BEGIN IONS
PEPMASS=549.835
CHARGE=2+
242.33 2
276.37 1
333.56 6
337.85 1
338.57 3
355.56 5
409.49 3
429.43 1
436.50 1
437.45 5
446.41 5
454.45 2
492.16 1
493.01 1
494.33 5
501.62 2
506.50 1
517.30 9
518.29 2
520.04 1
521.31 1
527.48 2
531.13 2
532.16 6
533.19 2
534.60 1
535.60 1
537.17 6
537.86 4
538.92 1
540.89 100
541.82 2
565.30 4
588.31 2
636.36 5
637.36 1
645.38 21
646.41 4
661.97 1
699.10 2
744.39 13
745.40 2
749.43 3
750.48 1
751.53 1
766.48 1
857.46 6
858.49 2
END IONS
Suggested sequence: QLIVGAAIGTR - 0.99
PTMs: none
Molecular formula: C48H87N15O14
Cleavages seen: 6 of 10
Source protein: Inosine-5'-monophosphate dehydrogenase (BEMITA_LOCUS347, A0A7S5HG01)
Neutral mass: 1097.655 Da
Order taken from the database: Q1-L2, I8-R11
Annotated peaks: b4-NH3 = 437.45, y4 = 446.41, b4 = 454.45, b5-NH3 = 494.33, y5 = 517.30, y5 13C = 518.29, precursor-H2O²⁺ = 540.89, b6-NH3 = 565.30, y6 = 588.31, b7-NH3 = 636.36, b7-NH3 13C = 637.36, y7 = 645.38, y7 13C = 646.41, y8 = 744.39, y8 13C = 745.40, b8-NH3 = 749.43, b8-NH3 13C = 750.48, y9 = 857.46, y9 13C = 858.49

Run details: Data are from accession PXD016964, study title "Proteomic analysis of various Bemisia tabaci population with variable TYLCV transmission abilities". Origin (species): Bemisia tabaci. Experimental condition: material: whole adult insects; medium: cotton seedlings. Proteins were digested with trypsin. Analysis was carried out on LTQ Orbitrap Velos. The fragment scans are low resolution (about ±0.5 m/z).